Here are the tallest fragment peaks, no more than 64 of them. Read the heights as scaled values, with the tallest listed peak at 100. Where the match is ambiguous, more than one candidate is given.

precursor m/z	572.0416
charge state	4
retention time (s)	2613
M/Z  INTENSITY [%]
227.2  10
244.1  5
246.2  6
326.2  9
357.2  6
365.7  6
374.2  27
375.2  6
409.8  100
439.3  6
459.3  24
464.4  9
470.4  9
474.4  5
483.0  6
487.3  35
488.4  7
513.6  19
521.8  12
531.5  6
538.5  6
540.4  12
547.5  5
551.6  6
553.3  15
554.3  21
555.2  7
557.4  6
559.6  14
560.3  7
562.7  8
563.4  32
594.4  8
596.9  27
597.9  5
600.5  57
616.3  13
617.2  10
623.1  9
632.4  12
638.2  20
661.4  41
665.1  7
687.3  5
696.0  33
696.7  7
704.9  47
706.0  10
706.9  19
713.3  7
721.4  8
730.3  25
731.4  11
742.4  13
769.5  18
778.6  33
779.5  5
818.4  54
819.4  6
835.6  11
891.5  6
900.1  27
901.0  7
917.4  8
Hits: {"HVTGRPGSWTIESFNELQAR": "99%"}
Modified residues: none; Elemental formula: C100H153N31O31; Precursor mass error: +1.1 ppm; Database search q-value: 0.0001; From protein: Uncharacterized protein (CHLRE_06g264350v5, A8HWZ6); Protein positions: 138-157; Protein's organism: Chlamydomonas reinhardtii; Measured neutral mass: 2284.137 Da; Order not shown by the fragments: H1-T10, A19-R20
Peak identities: y2 +AR 246.2; y3 +Q 374.2; y4 +L 487.3; y4++ 244.1; y5 +E 616.3; y6 +N 730.3; y6++ 365.7; y7++ +F 439.3; b10++ 540.4; b11++ +I 596.9; b12++ +E 661.4; b13++ +S 704.9; b14++ +F 778.6; b15++ +N 835.6; b16++ +E 900.1; b16+++ 600.5; b17+++ +L 638.2; y3-NH3 357.2; y6-NH3 713.3; b7-H2O 687.3; b13-H2O++ 696.0; b14-H2O++ 769.5; y3 M+1 375.2; y4 M+1 488.4; y6 M+1 731.4

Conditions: Species of origin: Chlamydomonas reinhardtii. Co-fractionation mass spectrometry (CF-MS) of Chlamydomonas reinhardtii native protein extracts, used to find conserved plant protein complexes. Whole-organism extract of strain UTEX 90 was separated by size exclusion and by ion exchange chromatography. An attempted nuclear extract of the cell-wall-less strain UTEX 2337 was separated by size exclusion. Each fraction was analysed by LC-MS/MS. Conditions of this sample: run type: fraction series; material: whole cells; fraction: 50. Peptides were produced with trypsin as the protease. Fragmentation was done with CID. MS2 resolution: low (0.5 m/z tolerance).